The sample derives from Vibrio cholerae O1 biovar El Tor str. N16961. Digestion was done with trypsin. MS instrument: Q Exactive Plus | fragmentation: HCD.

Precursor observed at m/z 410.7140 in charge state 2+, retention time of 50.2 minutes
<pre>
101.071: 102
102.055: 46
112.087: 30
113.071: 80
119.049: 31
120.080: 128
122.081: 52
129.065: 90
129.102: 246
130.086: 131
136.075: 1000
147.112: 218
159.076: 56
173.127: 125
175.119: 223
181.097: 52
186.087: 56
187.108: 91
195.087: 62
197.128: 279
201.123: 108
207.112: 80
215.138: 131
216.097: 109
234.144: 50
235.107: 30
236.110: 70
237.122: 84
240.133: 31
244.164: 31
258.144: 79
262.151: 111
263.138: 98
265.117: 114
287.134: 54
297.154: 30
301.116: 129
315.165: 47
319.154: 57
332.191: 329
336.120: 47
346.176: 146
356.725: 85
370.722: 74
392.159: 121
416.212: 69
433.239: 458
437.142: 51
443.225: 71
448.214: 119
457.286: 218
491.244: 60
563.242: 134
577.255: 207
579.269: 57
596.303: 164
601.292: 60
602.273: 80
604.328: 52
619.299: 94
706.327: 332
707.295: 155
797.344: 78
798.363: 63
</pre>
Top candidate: (-17.03)-QLYTGQK, 0.99
Monoisotopic mass: 819.4127 Da
Precursor error: +0.9 ppm
Explained intensity: 42%
From protein: Citrate synthase (VC_2092, Q9KQA8)
Taxon: Vibrio cholerae
Stretches of unproven order: Q1-L2, G5-Q6
Ion assignments:
<pre>
101.071: 102 immonium Q
102.055: 46 ?
112.087: 30 ?
113.071: 80 ?
119.049: 31 ?
120.080: 128 ?
122.081: 52 ?
129.065: 90 ?
129.102: 246 y1-H2O
130.086: 131 y1-NH3
136.075: 1000 immonium Y
147.112: 218 y1
159.076: 56 ?
173.127: 125 ?
175.119: 223 ?
181.097: 52 ?
186.087: 56 ?
187.108: 91 ?
195.087: 62 ?
197.128: 279 a2
201.123: 108 ?
207.112: 80 b2-H2O
215.138: 131 ?
216.097: 109 ?
234.144: 50 ?
235.107: 30 ?
236.110: 70 ?
237.122: 84 ?
240.133: 31 ?
244.164: 31 ?
258.144: 79 y2-NH3
262.151: 111 ?
263.138: 98 ?
265.117: 114 ?
287.134: 54 internal TGQ
297.154: 30 ?
301.116: 129 ?
315.165: 47 y3-NH3
319.154: 57 ?
332.191: 329 y3
336.120: 47 ?
346.176: 146 ?
356.725: 85 ?
370.722: 74 ?
392.159: 121 ?
416.212: 69 y4-NH3
433.239: 458 y4
437.142: 51 ?
443.225: 71 ?
448.214: 119 ?
457.286: 218 ?
491.244: 60 ?
563.242: 134 ?
577.255: 207 ?
579.269: 57 y5-NH3
596.303: 164 y5
601.292: 60 ?
602.273: 80 ?
604.328: 52 ?
619.299: 94 ?
706.327: 332 ?
707.295: 155 ?
797.344: 78 ?
798.363: 63 ?
</pre>